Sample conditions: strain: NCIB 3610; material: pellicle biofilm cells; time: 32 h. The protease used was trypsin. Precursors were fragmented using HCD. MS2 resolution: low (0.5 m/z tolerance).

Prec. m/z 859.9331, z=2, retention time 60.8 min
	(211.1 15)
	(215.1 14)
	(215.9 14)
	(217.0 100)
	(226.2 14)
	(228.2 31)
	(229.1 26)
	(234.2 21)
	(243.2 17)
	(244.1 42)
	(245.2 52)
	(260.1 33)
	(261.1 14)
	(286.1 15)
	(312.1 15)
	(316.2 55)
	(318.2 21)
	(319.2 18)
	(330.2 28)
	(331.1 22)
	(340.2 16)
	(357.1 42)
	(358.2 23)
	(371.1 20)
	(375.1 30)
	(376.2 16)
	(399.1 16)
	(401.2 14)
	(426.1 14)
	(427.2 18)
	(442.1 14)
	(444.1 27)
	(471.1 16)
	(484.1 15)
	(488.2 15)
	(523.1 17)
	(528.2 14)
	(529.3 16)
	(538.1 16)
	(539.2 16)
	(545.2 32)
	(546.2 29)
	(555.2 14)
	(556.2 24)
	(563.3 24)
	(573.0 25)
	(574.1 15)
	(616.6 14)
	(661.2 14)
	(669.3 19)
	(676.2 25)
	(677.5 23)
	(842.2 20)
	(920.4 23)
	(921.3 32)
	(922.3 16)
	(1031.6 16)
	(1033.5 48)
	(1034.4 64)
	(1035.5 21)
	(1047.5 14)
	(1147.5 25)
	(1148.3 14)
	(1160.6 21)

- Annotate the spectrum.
  * 260.1 = y2 +IK
* 375.1 = y3 +D
* 488.2 = y4 +I
* 545.2 = y5 +G
* 676.2 = y6 +M
* 920.4 = y8 +DE
* 1033.5 = y9 +I
* 217.0 = b2 +SE
* 330.2 = b3 +L
* 444.1 = b4 +N
* 357.1 = y3-H2O
* 312.1 = b3-H2O
* 426.1 = b4-H2O
* 427.2 = b4-NH3
* 555.2 = b5-H2O
* 669.3 = b6-NH3

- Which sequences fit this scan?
  SELNEIIDEMGIDIK [99%]